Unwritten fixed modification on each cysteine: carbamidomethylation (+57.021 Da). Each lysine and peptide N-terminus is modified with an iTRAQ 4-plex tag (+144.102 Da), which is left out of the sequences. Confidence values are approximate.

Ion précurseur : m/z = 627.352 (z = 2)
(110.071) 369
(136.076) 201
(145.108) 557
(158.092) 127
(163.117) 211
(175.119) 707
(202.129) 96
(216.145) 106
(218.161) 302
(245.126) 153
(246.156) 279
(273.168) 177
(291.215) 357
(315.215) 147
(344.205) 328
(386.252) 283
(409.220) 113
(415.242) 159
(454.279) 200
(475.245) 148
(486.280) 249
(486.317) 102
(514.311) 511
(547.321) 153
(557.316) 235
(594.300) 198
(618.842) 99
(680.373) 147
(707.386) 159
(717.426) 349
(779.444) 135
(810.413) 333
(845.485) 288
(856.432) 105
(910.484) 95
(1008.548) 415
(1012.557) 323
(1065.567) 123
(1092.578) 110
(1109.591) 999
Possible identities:
  TYQGILTASR [very strong]
Modified residues: only the fixed ones; Protein match: Protein phosphatase Slingshot homolog 3 (Ssh3, Q8K330); Taxon: Mus musculus; Neutral mass: 1252.689 Da; Order not fixed by the main ion series: L6-S9
What each peak is:
  136.076 imm. Y
  145.108 whole tag
  158.092 y1-NH3
  175.119 y1
  218.161 a1
  245.126 y2-NH3
  246.156 b1
  409.220 b2
  547.321 y5
  594.300 b4
  618.842 precursor-NH3²⁺
  707.386 b5
  717.426 y7
  845.485 y8
  1008.548 y9

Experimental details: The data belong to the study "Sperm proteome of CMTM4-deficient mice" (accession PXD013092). Sample from Mus musculus. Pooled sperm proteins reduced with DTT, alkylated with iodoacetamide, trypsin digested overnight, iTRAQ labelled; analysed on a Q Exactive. The sample: material: sperm; itraq mix: Cmtm4 knockout and wild type. Peptides were produced with trypsin as the protease. The spectra were recorded on Q Exactive.